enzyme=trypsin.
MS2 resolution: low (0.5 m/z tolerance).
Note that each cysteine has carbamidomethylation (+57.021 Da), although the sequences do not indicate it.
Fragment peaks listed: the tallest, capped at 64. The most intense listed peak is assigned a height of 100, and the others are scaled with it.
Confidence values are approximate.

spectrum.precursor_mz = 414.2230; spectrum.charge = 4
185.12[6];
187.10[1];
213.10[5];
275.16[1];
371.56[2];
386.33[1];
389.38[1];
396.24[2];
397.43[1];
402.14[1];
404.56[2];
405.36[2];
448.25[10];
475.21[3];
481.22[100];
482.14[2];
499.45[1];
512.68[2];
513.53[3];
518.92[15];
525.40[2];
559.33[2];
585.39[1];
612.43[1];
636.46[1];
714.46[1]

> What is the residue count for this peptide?
Number of residues: 14.

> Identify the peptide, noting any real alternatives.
{"VLVADK[Label:13C(6)15N(2)]YDLSYHGR[Label:13C(6)15N(4)]": 0.99}

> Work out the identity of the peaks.
y12^3+	481.22
y13^3+	518.92
b2	213.10
b9^2+	513.53
y6^2+	371.56

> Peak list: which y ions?
y6, y12 and y13.

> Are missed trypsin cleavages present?
No.